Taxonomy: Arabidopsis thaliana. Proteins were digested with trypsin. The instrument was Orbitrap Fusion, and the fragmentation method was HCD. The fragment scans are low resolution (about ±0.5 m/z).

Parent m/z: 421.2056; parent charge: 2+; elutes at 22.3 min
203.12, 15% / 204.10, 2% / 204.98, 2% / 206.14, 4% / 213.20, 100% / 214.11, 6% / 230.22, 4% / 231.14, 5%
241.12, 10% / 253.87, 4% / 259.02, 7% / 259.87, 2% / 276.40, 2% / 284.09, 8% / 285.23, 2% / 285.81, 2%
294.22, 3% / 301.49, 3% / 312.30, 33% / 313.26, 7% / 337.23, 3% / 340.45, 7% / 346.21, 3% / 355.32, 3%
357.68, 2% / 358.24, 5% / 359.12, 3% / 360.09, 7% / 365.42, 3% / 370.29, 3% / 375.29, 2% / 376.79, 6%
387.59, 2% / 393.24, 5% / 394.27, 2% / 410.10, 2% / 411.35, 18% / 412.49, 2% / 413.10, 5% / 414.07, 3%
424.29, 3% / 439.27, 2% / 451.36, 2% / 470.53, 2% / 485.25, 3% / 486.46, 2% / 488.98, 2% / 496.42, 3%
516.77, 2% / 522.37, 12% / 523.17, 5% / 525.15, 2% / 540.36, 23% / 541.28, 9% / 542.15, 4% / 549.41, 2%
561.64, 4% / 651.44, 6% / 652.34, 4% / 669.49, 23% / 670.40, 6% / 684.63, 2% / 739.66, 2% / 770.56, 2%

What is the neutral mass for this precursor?
Subtract 1.00728 from the m/z and multiply the result by 2: 840.397 Da.

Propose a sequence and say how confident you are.
ATEEVVGH
Chance of being right: 0.99
Alternatives: -

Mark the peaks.
213.20 = y2, 312.30 = y3, 411.35 = y4, 540.36 = y5, 669.49 = y6, 770.56 = y7, 294.22 = y3-H2O, 522.37 = y5-H2O, 651.44 = y6-H2O, 523.17 = y5-H2O isotope, 541.28 = y5 isotope, 670.40 = y6 isotope

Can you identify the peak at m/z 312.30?
The peak at m/z 312.30 is assigned to y3, which represents the last 3 residues (VGH), charge 1+.

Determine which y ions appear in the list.
y2, y3, y4, y5, y6 and y7.

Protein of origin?
Acetylornithine deacetylase (At4g17830, Q9C5C4), residues 370 to 377; it is shared, with other genes numbering 3.